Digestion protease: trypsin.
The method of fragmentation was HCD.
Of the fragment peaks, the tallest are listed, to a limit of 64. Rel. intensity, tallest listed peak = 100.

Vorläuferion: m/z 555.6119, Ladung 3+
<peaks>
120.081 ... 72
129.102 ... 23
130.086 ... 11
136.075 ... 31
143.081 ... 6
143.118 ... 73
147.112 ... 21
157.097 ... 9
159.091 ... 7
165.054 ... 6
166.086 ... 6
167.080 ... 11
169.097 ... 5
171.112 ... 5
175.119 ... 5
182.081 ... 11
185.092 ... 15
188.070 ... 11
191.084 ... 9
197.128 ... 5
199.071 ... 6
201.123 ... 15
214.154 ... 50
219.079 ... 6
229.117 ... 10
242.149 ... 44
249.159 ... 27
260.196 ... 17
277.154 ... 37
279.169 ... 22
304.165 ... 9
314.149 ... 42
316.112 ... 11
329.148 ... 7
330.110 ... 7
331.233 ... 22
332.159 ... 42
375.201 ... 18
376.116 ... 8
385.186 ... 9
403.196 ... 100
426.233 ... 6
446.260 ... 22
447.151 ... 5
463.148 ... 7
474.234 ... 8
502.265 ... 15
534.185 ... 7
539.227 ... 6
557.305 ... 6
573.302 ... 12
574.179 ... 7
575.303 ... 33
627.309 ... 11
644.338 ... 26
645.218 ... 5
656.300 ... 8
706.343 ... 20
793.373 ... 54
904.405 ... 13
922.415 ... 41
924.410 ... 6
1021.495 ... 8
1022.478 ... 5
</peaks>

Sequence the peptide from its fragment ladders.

The precursor sits at m/z 555.6119 with charge 3+, so the neutral mass is 1663.814 Da.

y ladder from the C-terminus, baseline water + proton = 19.018:
y1 147.112: +128.094 = K
y2 260.196: +113.084 = L/I
y3 331.233: +71.037 = A
y4 446.260: +115.027 = D
y5 575.303: +129.043 = E
y6 706.343: +131.040 = M
y7 793.373: +87.030 = S
y8 922.415: +129.042 = E
MH+ minus the last y ion: 742.41 = residues not identified by this step

Stepping through the b ions from the N-terminus, beginning from a proton (1.007):
b1 171.112: +170.105 = L/I with the terminal +57.02
b2 242.149: +71.037 = A
b4 426.233: +184.084 = possibly P + S (order not shown)
b5 573.302: +147.069 = F
b6 644.338: +71.036 = A

Joining the ladders at b 644.338 and y 922.415: 99.08 = V

From these steps alone: [+57.0215]-LA{184.084}FAVESMEDALK. L stands for leucine or isoleucine, which have the same mass.

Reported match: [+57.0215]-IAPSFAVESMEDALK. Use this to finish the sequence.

The gap of 184.084 is PS, calculated 184.085.
Whole peptide: calculated 1663.813 Da, measured 1663.814.

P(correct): 85%
Peak assignments: 147.112 (y1) | 260.196 (y2) | 331.233 (y3) | 446.260 (y4) | 575.303 (y5) | 706.343 (y6) | 793.373 (y7) | 922.415 (y8) | 171.112 (b1) | 242.149 (b2) | 426.233 (b4) | 573.302 (b5) | 644.338 (b6) | 129.102 (y1-H2O) | 130.086 (y1-NH3) | 904.405 (y8-H2O) | 143.118 (a1) | 214.154 (a2) | 157.097 (int PS-CO) | 167.080 (int PS-H2O) | 169.097 (int AP) | 185.092 (int PS) | 191.084 (int SM-CO) | 201.123 (int VE-CO) | 219.079 (int SM) | 229.117 (int VE) | 314.149 (int PSF-H2O) | 316.112 (int EDA) | 332.159 (int PSF) | 376.116 (int MED) | 403.196 (int APSF) | 447.151 (int MEDA) | 463.148 (int SMED) | 502.265 (int PSFAV) | 120.081 (imm. F)